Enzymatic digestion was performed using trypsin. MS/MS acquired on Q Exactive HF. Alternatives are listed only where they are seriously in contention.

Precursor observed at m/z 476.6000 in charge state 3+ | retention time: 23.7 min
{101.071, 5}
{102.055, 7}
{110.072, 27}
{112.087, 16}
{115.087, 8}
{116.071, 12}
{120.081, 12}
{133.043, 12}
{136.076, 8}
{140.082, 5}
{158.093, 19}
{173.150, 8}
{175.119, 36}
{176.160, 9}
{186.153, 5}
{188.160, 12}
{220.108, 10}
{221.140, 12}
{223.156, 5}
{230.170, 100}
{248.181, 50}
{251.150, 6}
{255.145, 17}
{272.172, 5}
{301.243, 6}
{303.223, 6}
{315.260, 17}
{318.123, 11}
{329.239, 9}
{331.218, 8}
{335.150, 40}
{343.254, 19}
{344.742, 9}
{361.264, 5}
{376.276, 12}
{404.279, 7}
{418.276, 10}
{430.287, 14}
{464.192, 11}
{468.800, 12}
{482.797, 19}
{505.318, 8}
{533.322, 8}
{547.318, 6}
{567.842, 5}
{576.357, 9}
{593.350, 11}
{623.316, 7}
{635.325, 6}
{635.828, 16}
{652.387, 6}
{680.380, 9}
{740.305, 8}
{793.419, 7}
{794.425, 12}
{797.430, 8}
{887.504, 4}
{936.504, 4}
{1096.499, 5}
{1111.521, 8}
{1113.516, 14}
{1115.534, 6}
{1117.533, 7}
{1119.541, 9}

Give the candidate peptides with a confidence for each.
1) [TMT6plex]-TK[TMT6plex]FEEC[Carbamidomethyl]R | 90%

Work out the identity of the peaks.
102.055 is E immonium, 112.087 is R-NH3 immonium, 120.081 is F immonium, 133.043 is C(cam) immonium, 158.093 is y_1-NH3, 175.119 is y_1, 230.170 is cleaved tag, 303.223 is a_1, 318.123 is y_2-NH3, 331.218 is b_1, 335.150 is y_2, 344.742 is b_2 2+, 418.276 is b_3 2+, 464.192 is y_3, 482.797 is b_4 2+, 547.318 is b_5 2+, 740.305 is y_5

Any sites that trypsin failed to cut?
It contains 1, located after K2.

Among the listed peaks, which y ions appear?
y1, y2, y3 and y5.

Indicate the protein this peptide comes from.
Ran-specific GTPase-activating protein (Ranbp1, P34022), residues 153 to 159.